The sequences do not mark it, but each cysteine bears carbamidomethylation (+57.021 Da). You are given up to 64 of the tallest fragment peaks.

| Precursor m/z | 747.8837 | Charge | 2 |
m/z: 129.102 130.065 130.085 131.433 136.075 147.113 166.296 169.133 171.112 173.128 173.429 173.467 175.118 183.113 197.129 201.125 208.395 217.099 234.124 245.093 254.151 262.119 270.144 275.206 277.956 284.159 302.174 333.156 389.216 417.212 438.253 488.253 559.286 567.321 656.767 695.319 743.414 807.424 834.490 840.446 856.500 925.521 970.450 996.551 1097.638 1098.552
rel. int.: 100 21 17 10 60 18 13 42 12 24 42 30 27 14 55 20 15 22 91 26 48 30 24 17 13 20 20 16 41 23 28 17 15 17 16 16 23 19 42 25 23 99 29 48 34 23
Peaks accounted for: 129.102 y1-H2O, 130.085 y1-NH3, 136.075 immonium Y, 147.113 y1, 169.133 a2, 197.129 b2, 254.151 b3, 389.216 a4, 417.212 b4, 488.253 b5, 559.286 b6
Hits:
* (+26)-VAGYAAQLEQYQK | 90%
Matched intensity: 31% | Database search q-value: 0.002 | Source protein: Alpha-soluble NSF attachment protein (Napa, Q9DB05) | Protein positions: 168-180 | Taxon: Mus musculus | Residues whose order the peaks leave open: V1-A2, Q7-Q12

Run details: The sample material stems from Mus musculus. The sample: material: cerebral cortex; treatment: naive (no nerve injury); fraction: 5. The digesting enzyme was trypsin. MS/MS on Orbitrap Fusion, fragmentation by HCD.